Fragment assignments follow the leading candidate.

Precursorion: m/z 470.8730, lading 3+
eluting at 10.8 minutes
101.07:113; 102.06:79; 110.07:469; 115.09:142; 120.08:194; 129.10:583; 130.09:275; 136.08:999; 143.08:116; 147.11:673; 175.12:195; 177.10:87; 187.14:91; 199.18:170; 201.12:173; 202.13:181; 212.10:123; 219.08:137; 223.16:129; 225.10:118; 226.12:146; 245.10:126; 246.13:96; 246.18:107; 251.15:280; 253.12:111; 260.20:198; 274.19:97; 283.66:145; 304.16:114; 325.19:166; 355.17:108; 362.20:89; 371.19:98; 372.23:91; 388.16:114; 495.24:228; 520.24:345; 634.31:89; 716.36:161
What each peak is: 147.11 y1, 362.20 y3, 251.15 b2, 495.24 b4, 129.10 y1-H2O, 130.09 y1-NH3, 223.16 a2, 101.07 Imm-Q, 102.06 Imm-E, 110.07 Imm-H, 136.08 Imm-Y
Best hit: HLPM[+15.9949]YDEM[+15.9949]SQK (0.90)
Precursor error: +1.2 ppm | Matched intensity: 49% | Backbone bonds with an ion: 4 of 10 | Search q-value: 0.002

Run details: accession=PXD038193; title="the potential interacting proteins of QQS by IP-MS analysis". Origin (species): Arabidopsis thaliana. Experimental condition: material: anthers; time: flower stage 12-15; genotype: QQS overexpression (35S:QQS-Flag); extract: anti-FLAG immunoprecipitation. Protein cleavage by trypsin. Acquired on LTQ with HCD.